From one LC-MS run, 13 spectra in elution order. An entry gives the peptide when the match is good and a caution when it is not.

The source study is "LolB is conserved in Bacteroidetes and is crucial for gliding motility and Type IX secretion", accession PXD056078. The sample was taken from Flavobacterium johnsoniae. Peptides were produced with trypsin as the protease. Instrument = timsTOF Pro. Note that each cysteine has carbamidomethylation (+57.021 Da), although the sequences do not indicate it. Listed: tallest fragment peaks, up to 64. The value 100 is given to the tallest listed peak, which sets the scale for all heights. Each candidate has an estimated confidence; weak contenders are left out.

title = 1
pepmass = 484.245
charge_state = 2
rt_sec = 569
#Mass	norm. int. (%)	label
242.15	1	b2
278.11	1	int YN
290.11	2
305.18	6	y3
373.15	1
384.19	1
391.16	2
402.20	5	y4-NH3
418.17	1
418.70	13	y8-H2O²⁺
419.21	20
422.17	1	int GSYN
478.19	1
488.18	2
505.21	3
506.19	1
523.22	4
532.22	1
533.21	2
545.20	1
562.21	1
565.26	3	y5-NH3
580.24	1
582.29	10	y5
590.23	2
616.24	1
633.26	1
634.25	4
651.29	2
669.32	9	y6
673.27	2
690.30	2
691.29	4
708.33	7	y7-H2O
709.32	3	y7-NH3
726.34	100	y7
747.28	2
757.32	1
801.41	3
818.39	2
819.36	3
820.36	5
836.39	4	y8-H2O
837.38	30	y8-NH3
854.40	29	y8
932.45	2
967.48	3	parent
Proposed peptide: IQGSYNTGK
Match confidence: 99%
PTMs: none | Cleavages seen: 5 of 8 | Precursor neutral mass: 966.475 Da

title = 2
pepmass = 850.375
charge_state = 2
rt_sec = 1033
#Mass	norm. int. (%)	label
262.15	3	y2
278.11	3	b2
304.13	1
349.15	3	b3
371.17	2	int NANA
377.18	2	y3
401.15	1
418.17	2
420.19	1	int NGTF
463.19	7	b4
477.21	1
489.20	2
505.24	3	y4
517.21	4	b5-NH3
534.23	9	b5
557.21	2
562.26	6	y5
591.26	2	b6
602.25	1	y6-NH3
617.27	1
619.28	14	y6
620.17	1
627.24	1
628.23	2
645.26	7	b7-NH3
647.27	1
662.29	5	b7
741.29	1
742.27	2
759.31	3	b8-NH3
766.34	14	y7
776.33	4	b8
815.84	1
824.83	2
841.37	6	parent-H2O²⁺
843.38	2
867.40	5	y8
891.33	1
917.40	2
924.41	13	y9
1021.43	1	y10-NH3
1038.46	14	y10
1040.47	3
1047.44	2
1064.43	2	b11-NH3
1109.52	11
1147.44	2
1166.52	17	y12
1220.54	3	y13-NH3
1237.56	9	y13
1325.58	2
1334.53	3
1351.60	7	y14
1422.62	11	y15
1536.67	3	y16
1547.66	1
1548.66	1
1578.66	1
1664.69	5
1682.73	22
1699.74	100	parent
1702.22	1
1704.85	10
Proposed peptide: YNANAGANGTFGGQDSR
Match confidence: 99%
PTMs: none | Cleavages seen: 15 of 16 | Precursor neutral mass: 1698.735 Da

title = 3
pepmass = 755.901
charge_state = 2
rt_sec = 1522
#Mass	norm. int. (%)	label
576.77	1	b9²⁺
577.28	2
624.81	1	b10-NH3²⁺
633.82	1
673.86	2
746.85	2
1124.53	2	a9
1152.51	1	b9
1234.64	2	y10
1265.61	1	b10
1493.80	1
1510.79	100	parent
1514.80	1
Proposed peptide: YLSEYRNPELVK
Match confidence: 90%
PTMs: none | Cleavages seen: 3 of 11 | Precursor neutral mass: 1509.787 Da

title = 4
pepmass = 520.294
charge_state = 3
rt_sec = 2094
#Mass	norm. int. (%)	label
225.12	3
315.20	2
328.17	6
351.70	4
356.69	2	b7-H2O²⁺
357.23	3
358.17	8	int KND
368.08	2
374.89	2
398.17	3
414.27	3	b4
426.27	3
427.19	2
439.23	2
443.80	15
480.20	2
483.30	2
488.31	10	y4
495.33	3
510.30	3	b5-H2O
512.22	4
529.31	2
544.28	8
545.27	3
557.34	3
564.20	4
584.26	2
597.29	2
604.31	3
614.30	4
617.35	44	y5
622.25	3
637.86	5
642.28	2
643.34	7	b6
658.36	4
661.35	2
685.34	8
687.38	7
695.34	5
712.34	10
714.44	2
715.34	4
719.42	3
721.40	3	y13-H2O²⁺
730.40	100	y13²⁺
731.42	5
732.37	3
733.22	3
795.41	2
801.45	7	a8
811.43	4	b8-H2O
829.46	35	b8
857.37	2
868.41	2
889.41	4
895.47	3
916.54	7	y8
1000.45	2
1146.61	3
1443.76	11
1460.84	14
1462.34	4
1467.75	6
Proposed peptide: VSVKNDSVIELDLK
Match confidence: 90%
PTMs: none | Cleavages seen: 6 of 13 | Precursor neutral mass: 1557.860 Da

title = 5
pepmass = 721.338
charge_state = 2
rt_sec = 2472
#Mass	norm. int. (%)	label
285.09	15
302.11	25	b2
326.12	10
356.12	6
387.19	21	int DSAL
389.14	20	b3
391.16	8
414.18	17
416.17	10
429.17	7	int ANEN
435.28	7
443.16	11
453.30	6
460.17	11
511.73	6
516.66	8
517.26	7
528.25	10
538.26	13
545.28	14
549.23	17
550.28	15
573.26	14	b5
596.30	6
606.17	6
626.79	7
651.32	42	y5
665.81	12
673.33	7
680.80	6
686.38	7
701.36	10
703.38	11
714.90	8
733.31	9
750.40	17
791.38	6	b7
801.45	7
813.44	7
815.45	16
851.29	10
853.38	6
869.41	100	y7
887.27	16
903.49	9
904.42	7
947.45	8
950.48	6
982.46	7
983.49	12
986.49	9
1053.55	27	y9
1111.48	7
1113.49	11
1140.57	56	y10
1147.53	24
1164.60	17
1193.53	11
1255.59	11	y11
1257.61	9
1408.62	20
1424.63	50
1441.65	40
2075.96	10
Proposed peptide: WDSALFANENFK
Match confidence: 90%
PTMs: none | Cleavages seen: 5 of 11 | Precursor neutral mass: 1440.661 Da

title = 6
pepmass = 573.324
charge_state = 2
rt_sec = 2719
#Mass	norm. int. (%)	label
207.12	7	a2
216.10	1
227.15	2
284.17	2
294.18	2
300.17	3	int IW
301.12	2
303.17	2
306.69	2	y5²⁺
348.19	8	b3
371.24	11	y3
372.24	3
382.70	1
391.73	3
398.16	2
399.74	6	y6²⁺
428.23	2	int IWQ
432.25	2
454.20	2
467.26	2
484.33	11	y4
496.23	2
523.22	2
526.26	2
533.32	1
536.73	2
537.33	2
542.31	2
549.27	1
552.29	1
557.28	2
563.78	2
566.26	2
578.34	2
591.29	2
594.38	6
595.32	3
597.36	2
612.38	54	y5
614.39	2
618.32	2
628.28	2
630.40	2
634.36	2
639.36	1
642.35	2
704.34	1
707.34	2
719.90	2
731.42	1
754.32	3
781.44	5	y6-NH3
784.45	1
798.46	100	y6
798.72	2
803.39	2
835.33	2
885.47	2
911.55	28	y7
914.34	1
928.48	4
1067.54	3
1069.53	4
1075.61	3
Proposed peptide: AYIWQLPVR
Match confidence: 99%
PTMs: none | Cleavages seen: 5 of 8 | Precursor neutral mass: 1144.633 Da

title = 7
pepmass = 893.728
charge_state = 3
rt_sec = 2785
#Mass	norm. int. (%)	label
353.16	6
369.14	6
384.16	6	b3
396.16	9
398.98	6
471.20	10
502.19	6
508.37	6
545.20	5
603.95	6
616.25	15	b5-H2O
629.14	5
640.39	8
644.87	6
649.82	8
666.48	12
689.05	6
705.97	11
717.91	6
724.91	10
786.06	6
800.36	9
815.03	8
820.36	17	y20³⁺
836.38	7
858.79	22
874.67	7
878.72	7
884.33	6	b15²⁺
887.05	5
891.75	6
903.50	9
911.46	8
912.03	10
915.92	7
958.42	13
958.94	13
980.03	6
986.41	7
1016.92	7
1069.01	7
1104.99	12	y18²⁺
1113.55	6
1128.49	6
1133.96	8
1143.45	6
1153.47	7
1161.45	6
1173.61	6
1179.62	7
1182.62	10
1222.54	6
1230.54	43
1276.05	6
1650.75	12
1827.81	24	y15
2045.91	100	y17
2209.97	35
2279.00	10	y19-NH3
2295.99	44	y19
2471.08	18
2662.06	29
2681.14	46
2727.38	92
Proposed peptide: GYYSYMSDNEDGNRDFAFWITK
Match confidence: 60%
Precursor neutral mass: 2678.162 Da

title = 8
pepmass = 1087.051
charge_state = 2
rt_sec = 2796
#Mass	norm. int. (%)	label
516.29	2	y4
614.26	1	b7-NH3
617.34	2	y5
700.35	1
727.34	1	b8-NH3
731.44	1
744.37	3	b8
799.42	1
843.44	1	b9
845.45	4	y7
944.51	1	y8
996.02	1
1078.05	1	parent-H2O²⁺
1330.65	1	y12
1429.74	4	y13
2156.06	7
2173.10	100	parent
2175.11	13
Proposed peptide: AGVGNMTIVDGDVVDITNINR
Match confidence: 90%
PTMs: none | Cleavages seen: 6 of 20 | Precursor neutral mass: 2172.087 Da

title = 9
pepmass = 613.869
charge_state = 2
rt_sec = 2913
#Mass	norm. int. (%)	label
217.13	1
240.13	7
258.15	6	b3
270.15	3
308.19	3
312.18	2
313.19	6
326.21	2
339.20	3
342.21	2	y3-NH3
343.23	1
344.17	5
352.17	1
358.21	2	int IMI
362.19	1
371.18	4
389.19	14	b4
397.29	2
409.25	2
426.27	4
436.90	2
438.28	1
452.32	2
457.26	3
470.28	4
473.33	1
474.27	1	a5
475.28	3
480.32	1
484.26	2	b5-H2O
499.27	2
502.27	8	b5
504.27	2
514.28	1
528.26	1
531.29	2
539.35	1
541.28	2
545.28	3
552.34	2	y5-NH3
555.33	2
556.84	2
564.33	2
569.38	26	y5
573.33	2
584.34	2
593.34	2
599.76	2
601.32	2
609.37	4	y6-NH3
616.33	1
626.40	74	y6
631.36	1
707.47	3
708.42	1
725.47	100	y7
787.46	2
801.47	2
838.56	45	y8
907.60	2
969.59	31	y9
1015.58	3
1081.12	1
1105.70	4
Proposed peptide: GSIMIVGPLLAR
Match confidence: 90%
PTMs: none | Cleavages seen: 5 of 11 | Precursor neutral mass: 1225.723 Da

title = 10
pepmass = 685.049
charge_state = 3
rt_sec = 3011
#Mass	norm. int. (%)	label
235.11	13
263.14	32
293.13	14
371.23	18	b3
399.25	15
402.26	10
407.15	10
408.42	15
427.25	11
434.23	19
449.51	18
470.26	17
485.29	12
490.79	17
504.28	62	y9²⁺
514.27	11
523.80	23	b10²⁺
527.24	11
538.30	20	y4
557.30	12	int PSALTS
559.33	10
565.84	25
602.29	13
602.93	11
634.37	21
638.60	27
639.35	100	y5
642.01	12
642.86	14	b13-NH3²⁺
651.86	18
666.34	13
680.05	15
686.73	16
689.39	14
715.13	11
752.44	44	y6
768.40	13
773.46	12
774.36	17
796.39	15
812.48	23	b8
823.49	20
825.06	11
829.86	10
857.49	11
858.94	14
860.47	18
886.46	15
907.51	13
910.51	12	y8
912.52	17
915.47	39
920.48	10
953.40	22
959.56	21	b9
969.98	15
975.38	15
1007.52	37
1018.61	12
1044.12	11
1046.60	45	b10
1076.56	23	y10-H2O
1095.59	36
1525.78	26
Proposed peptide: LKEIALSGFSPSALTSYIR
Match confidence: 90%
PTMs: none | Cleavages seen: 8 of 18 | Precursor neutral mass: 2052.125 Da

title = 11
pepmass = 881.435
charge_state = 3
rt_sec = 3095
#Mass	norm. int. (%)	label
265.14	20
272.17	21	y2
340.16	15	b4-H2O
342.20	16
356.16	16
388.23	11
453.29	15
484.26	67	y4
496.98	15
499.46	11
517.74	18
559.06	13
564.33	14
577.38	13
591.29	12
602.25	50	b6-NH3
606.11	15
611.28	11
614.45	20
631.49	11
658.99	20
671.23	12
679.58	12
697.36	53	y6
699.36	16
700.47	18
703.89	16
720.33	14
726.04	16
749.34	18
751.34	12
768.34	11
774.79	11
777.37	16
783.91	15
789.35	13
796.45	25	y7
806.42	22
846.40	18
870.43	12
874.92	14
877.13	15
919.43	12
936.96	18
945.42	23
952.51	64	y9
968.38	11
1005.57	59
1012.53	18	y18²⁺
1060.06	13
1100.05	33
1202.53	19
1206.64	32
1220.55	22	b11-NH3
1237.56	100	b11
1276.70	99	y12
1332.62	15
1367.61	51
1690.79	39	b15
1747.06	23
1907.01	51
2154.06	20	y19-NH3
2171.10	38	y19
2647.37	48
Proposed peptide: AQSANFPFCTIEPNIGVVNVPDPR
Match confidence: 90%
PTMs: only the fixed ones | Cleavages seen: 9 of 23 | Precursor neutral mass: 2641.283 Da

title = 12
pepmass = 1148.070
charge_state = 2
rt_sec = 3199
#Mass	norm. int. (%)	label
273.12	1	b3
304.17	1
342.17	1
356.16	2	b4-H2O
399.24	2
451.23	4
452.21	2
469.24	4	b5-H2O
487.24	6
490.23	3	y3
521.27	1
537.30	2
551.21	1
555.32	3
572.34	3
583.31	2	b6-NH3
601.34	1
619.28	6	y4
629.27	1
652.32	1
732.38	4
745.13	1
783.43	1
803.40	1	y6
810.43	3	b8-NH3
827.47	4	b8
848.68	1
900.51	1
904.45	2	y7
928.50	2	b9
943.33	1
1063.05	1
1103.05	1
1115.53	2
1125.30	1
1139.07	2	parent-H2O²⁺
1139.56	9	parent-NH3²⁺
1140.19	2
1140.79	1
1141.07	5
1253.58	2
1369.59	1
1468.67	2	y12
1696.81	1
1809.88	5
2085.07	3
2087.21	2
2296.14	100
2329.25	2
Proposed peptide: GNTTILNLTDSNFTALEWER
Match confidence: 90%
PTMs: none | Cleavages seen: 7 of 19 | Precursor neutral mass: 2294.125 Da

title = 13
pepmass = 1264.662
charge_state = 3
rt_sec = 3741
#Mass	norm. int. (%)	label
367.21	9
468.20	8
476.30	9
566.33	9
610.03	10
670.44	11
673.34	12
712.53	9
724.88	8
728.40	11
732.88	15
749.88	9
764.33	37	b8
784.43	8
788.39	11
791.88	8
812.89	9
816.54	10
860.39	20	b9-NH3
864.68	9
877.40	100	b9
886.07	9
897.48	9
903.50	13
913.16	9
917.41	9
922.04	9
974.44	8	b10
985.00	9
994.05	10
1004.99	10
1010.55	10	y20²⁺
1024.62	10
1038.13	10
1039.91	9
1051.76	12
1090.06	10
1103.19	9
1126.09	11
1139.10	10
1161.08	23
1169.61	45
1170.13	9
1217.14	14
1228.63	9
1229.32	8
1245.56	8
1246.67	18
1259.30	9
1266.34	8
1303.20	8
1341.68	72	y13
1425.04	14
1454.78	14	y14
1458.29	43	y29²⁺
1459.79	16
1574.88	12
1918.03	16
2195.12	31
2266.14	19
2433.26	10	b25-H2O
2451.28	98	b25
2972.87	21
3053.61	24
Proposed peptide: NDSGTFAALPLTLTNGAQPVNLAAIPYTTYGGLVAGDK
Match confidence: 60%
Precursor neutral mass: 3790.964 Da